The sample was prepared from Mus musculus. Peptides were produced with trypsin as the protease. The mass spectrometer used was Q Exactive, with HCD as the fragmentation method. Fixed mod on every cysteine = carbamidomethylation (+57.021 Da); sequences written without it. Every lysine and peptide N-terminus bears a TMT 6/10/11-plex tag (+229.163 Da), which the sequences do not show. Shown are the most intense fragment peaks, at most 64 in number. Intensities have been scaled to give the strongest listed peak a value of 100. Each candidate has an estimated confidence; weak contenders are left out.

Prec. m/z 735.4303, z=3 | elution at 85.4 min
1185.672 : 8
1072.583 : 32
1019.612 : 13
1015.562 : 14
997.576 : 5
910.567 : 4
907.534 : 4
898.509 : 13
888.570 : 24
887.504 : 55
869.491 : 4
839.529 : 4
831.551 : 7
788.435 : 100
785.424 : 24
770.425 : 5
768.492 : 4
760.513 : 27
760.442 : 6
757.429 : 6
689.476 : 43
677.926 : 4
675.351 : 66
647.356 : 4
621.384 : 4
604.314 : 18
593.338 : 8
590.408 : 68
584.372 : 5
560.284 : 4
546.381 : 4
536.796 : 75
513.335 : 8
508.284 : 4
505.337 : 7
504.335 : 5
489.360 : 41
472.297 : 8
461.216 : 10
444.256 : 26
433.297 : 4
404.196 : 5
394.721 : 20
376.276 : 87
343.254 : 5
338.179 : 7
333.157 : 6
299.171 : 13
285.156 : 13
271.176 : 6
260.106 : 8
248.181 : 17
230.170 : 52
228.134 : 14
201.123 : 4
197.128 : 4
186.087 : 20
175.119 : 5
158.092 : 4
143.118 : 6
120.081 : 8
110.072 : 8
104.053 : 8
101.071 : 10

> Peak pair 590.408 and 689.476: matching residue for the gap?
Here the gap is 99.068, a match for valine (V) with its residue mass of 99.068.

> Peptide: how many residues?
The peptide is 18 residues long.

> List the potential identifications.
STGEALVQGLMGAAVTLK
How sure: 99%
Competing matches: none

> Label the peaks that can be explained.
| m/z | ion |
|---|---|
| 376.28 | y_1 |
| 489.36 | y_2 |
| 590.41 | y_3 |
| 689.48 | y_4 |
| 760.51 | y_5 |
| 831.55 | y_6 |
| 888.57 | y_7 |
| 1019.61 | y_8 |
| 604.31 | b_4 |
| 675.35 | b_5 |
| 788.44 | b_6 |
| 887.50 | b_7 |
| 1015.56 | b_8 |
| 1072.58 | b_9 |
| 1185.67 | b_10 |
| 770.43 | b_6-H2O |
| 869.49 | b_7-H2O |
| 647.36 | a_5 |
| 760.44 | a_6 |
| 158.09 | internal-QG-CO |
| 186.09 | internal-QG |
| 201.12 | internal-VT |
| 228.13 | internal-VQ |
| 260.11 | internal-MGA |
| 285.16 | internal-VQG |
| 299.17 | internal-QGL |
| 101.07 | immonium Q |
| 104.05 | immonium M |
| 230.17 | tag ion |

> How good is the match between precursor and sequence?
The error is +1.8 ppm relative to the theoretical m/z of 735.4290.

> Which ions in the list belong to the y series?
y1, y2, y3, y4, y5, y6, y7 and y8.

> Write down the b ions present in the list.
b4, b5, b6, b7, b8, b9 and b10.